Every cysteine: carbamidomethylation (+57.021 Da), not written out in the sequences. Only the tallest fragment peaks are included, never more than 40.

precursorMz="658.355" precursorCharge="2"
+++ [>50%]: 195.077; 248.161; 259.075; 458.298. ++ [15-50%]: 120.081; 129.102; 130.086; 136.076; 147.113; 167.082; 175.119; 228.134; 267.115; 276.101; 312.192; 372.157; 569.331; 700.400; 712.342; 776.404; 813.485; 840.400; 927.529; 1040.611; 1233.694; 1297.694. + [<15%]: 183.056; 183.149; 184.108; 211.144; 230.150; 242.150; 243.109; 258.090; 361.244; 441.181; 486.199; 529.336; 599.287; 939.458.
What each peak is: 147.11 y1 +K | 248.16 y2 +T | 361.24 y3 +L | 458.30 y4 +P | 700.40 y6 +NQ | 813.49 y7 +L | 927.53 y8 +N | 1040.61 y9 +L | 276.10 b2 +QM(ox) | 129.10 y1-H2O | 130.09 y1-NH3 | 230.15 y2-H2O | 569.33 y5-NH3 | 258.09 b2-H2O | 259.08 b2-NH3 | 372.16 b3-NH3 | 486.20 b4-NH3 | 599.29 b5-NH3 | 712.34 b6-H2O | 840.40 b7-H2O | 183.15 internal PL-CO | 211.14 internal PL | 228.13 internal LN | 243.11 internal NQ | 312.19 internal PLT
Matches:
1. QM(ox)LNLNQPLTK 0.99
Chemical formula: C56H98N16O18S | Explained intensity: 66% | Protein's organism: Spodoptera frugiperda | Measured neutral mass: 1314.695 Da

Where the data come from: The study's record names Spodoptera frugiperda and Trichoplusia ni. Conditions of this sample: strain: Sf21; material: cells; extract: tryptic peptides, high pH reversed-phase prefractionated; method: MaxQuant Andromeda peak list, HCD FTMS. Proteolysis was carried out with trypsin. Fragment peaks have been charge-reduced to 1+ wherever their charge could be determined.